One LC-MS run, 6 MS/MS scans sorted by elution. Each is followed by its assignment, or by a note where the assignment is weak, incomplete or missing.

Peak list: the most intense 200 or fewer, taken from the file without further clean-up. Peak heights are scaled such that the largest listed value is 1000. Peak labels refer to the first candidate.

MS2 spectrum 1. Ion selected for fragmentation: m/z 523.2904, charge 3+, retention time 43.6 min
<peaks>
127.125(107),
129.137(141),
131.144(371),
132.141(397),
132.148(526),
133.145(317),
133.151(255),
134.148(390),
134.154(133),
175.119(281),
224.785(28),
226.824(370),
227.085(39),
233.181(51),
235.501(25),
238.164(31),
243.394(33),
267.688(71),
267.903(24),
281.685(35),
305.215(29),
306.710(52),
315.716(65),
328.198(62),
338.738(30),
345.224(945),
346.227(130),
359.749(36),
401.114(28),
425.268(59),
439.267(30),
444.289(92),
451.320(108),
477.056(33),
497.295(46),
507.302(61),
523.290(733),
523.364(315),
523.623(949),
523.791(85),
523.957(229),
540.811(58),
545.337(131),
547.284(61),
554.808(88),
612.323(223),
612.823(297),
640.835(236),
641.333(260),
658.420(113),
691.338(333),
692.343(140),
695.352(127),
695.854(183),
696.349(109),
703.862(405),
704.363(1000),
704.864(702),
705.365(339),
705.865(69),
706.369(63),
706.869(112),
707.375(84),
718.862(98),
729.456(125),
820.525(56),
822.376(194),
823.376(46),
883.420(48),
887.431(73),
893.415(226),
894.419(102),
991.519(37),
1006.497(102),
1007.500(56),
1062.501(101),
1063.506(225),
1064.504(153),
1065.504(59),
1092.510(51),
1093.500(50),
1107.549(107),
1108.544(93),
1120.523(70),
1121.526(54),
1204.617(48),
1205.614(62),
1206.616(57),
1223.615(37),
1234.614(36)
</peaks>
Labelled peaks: 175.12 [y1]; 345.22 [y3]; 547.28 [y5]; 691.34 [y7]; 822.38 [y8]; 893.42 [y9]; 1006.50 [y10]; 1107.55 [y11]; 281.69 [b2^2]; 439.27 [b5^2]; 554.81 [b8^2]; 612.32 [b9^2]; 640.84 [b10^2]; 328.20 [y3-NH3]; 545.34 [b2-NH3]; 658.42 [b3-NH3]; 729.46 [b4-NH3]; 523.29 [precursor^3]; 305.22 [intact tag]; 127.13 [reporter ion]; 129.14 [reporter ion]; 131.14 [reporter ion]; 132.14 [reporter ion]; 132.15 [reporter ion]; 133.15 [reporter ion]; 133.15 [reporter ion]; 134.15 [reporter ion]; 134.15 [reporter ion]; 346.23 [y3 isotope]; 523.62 [precursor^3 isotope]; 523.96 [precursor^3 2nd isotope]; 612.82 [b9^2 isotope]; 641.33 [b10^2 isotope]; 692.34 [y7 isotope]; 823.38 [y8 isotope]; 894.42 [y9 isotope]; 1007.50 [y10 isotope]; 1108.54 [y11 isotope]
Matches:
1) [+304.2071]-RTIAMGSSDGLR | almost certain

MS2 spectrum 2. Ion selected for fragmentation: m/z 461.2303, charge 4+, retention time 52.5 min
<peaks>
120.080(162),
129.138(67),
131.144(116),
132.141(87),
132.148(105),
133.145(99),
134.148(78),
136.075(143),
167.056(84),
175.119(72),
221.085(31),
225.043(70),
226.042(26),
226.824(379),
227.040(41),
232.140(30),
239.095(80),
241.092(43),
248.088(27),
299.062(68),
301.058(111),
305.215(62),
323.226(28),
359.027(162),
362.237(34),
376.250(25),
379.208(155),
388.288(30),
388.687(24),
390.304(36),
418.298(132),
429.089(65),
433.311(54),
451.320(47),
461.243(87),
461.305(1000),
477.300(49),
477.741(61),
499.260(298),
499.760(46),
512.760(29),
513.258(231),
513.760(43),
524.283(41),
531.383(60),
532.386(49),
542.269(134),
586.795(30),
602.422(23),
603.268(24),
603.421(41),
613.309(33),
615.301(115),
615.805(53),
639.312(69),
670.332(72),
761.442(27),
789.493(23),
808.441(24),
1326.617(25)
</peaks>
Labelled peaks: 175.12 [y1]; 232.14 [y2]; 379.21 [y3]; 542.27 [y4]; 613.31 [y5]; 670.33 [y6]; 477.74 [b6^2]; 513.26 [b7^2]; 586.80 [b8^2]; 615.30 [b9^2]; 120.08 [immonium F]; 136.08 [immonium Y]; 305.22 [intact tag]; 129.14 [reporter ion]; 131.14 [reporter ion]; 132.14 [reporter ion]; 132.15 [reporter ion]; 133.15 [reporter ion]; 134.15 [reporter ion]; 513.76 [b7^2 isotope]; 615.81 [b9^2 isotope]
Matches:
1) [+304.2071]-RHGD[-18.0106]DSAFGAYFGR | less likely
2) [+304.2071]-RHGDD[-18.0106]SAFGAYFGR | less likely
3) [+304.2071]-RHGDDS[-18.0106]AFGAYFGR | less likely

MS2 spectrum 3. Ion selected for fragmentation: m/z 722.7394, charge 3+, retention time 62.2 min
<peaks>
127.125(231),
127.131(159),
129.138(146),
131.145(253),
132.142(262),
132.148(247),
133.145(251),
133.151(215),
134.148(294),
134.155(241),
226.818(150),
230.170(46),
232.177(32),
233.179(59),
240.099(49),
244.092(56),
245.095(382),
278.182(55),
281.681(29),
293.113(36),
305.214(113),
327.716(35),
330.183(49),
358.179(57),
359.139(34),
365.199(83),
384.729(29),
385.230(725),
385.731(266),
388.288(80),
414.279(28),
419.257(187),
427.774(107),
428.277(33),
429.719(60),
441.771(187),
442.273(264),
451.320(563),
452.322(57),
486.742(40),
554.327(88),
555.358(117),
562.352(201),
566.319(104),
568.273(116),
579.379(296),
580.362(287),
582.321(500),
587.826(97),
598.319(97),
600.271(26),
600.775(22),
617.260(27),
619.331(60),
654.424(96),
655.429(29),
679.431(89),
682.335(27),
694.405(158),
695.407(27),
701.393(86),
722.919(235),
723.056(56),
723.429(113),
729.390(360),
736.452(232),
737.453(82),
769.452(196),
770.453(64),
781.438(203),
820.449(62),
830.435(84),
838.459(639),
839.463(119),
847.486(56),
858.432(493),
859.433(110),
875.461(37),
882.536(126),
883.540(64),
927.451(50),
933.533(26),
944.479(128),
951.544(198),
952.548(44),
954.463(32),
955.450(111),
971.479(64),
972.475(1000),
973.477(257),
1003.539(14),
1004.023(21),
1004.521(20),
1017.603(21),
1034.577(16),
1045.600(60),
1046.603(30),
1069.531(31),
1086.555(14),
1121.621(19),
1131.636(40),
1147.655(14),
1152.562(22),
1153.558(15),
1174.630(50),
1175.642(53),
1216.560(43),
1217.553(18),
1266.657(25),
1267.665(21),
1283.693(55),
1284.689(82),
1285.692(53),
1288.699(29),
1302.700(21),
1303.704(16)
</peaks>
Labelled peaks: 451.32 [y1]; 580.36 [y2]; 679.43 [y3]; 736.45 [y4]; 1121.62 [y7]; 442.27 [b1]; 555.36 [b2]; 278.18 [b2^2]; 654.42 [b3]; 327.72 [b3^2]; 769.45 [b4]; 385.23 [b4^2]; 882.54 [b5]; 441.77 [b5^2]; 1045.60 [b6]; 587.83 [b7^2]; 1302.70 [b8]; 562.35 [y2-H2O]; 281.68 [y2-H2O^2]; 847.49 [y5-NH3]; 1266.66 [y8-H2O]; 414.28 [a1]; 1017.60 [a6]; 305.21 [intact tag]; 127.13 [reporter ion]; 127.13 [reporter ion]; 129.14 [reporter ion]; 131.15 [reporter ion]; 132.14 [reporter ion]; 132.15 [reporter ion]; 133.15 [reporter ion]; 133.15 [reporter ion]; 134.15 [reporter ion]; 134.16 [reporter ion]; 385.73 [b4^2 isotope]; 452.32 [y1 isotope]; 655.43 [b3 isotope]; 737.45 [y4 isotope]; 770.45 [b4 isotope]; 883.54 [b5 isotope]; 1046.60 [b6 isotope]; 1267.67 [y8-H2O isotope]; 1303.70 [b8 isotope]
Matches:
1) [+304.2071]-HLVDLYQ[+0.9840]QQGVEK[+304.2071] | almost certain

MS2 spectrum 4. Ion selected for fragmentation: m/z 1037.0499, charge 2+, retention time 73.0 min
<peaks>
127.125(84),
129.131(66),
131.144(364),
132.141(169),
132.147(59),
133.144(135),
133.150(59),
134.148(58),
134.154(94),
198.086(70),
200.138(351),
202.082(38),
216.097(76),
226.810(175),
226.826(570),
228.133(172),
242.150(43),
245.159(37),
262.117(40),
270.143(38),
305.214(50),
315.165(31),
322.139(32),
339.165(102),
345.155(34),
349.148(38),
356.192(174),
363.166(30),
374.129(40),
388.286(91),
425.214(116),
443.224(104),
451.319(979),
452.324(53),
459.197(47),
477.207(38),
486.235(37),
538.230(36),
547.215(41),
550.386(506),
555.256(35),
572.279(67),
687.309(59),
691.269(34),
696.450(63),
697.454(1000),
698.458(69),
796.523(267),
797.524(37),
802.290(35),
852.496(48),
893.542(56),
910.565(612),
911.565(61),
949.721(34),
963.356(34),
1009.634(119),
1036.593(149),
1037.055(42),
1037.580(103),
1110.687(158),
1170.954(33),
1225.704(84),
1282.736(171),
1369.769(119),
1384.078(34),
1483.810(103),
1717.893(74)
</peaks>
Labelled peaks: 451.32 [y1]; 550.39 [y2]; 697.45 [y3]; 796.52 [y4]; 910.57 [y5]; 1009.63 [y6]; 1110.69 [y7]; 1225.70 [y8]; 1282.74 [y9]; 1369.77 [y10]; 1483.81 [y11]; 1717.89 [y13]; 228.13 [b2]; 356.19 [b3]; 443.22 [b4]; 893.54 [y5-NH3]; 339.17 [b3-NH3]; 425.21 [b4-H2O]; 572.28 [b5-H2O]; 687.31 [b6-NH3]; 200.14 [a2]; 198.09 [int. QS-H2O]; 202.08 [int. NS]; 216.10 [int. QS]; 242.15 [int. IQ]; 262.12 [int. FN]; 315.17 [int. TVN]; 345.16 [int. QSF-H2O]; 349.15 [int. SFN]; 363.17 [int. QSF]; 374.13 [int. NSGD]; 477.21 [int. QSFN]; 305.21 [intact tag]; 127.13 [reporter ion]; 129.13 [reporter ion]; 131.14 [reporter ion]; 132.14 [reporter ion]; 132.15 [reporter ion]; 133.14 [reporter ion]; 133.15 [reporter ion]; 134.15 [reporter ion]; 134.15 [reporter ion]; 452.32 [y1 isotope]; 698.46 [y3 isotope]; 797.52 [y4 isotope]; 911.57 [y5 isotope]
Matches:
1) NIQSFNSGDTVNVFVK[+304.2071] | almost certain

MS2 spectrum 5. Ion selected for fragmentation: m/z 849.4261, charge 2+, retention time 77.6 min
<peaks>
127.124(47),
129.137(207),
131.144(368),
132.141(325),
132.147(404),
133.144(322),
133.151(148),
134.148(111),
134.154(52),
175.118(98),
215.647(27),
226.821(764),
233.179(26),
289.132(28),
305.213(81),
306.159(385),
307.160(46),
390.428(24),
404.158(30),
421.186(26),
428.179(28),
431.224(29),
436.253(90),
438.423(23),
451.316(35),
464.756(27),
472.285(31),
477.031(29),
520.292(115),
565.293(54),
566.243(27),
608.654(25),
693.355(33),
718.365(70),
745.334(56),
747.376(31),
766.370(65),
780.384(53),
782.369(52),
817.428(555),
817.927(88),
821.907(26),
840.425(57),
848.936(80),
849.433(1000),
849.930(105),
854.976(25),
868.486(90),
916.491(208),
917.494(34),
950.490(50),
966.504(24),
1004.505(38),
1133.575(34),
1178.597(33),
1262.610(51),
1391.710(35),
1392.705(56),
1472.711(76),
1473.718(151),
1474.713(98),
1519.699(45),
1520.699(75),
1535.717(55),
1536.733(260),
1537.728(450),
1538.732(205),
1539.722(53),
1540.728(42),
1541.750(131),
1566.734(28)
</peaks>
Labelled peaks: 175.12 [y1]; 306.16 [y2]; 421.19 [y3]; 1133.58 [y10]; 1262.61 [y11]; 436.25 [b1]; 565.29 [b2]; 693.36 [b3]; 780.38 [b4]; 950.49 [b6]; 1178.60 [b8]; 1392.71 [b10]; 289.13 [y2-NH3]; 404.16 [y3-NH3]; 840.43 [precursor-H2O^2]; 305.21 [intact tag]; 127.12 [reporter ion]; 129.14 [reporter ion]; 131.14 [reporter ion]; 132.14 [reporter ion]; 132.15 [reporter ion]; 133.14 [reporter ion]; 133.15 [reporter ion]; 134.15 [reporter ion]; 134.15 [reporter ion]; 307.16 [y2 isotope]
Matches:
1) [+304.2071]-MEQSVAN[+0.9840]LVDMR | highly likely

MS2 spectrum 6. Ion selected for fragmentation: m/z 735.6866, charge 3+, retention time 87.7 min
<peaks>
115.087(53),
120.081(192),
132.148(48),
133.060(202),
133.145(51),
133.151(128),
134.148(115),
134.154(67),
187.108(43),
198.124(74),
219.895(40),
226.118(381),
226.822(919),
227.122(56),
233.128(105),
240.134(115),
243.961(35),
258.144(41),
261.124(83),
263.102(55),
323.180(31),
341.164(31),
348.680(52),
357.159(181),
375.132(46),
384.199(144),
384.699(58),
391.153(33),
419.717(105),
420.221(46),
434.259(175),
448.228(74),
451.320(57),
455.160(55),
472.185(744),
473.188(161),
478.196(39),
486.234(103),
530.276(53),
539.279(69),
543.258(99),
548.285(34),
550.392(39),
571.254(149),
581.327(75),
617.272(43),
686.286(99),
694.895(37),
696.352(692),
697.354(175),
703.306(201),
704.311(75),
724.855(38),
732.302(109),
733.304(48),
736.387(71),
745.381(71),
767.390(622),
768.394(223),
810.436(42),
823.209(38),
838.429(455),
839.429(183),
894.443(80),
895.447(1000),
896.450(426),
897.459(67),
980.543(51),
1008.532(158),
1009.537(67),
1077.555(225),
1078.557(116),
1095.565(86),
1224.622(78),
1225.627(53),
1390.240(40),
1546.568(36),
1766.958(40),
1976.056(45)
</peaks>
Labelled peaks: 478.20 [y4]; 703.31 [y6]; 434.26 [b1]; 581.33 [b2]; 696.35 [b3]; 767.39 [b4]; 838.43 [b5]; 895.45 [b6]; 1008.53 [b7]; 1095.57 [b8]; 686.29 [y6-NH3]; 1077.56 [b8-H2O]; 1224.62 [b9-H2O]; 810.44 [a5]; 980.54 [a7]; 198.12 [int. PQ-CO]; 226.12 [int. PQ]; 233.13 [int. PY-CO]; 240.13 [int. GIS-H2O]; 258.14 [int. GIS]; 261.12 [int. PY]; 263.10 [int. FD]; 357.16 [int. PQM]; 375.13 [int. QMD]; 472.19 [int. PQMD]; 486.23 [int. PYPQ]; 571.25 [int. PQMDV]; 617.27 [int. PYPQM]; 732.30 [int. PYPQMD]; 120.08 [immonium F]; 132.15 [reporter ion]; 133.15 [reporter ion]; 133.15 [reporter ion]; 134.15 [reporter ion]; 134.15 [reporter ion]; 227.12 [int. PQ isotope]; 473.19 [int. PQMD isotope]; 697.35 [b3 isotope]; 704.31 [y6 isotope]; 733.30 [int. PYPQMD isotope]; 768.39 [b4 isotope]; 839.43 [b5 isotope]; 896.45 [b6 isotope]; 897.46 [b6 2nd isotope]; 1009.54 [b7 isotope]; 1078.56 [b8-H2O isotope]; 1225.63 [b9-H2O isotope]
Matches:
1) [+304.2071]-EFDAAGISFPYPQMDVN | almost certain

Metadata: Peptides were generated by digestion with trypsin. Instrument | Orbitrap Fusion Lumos.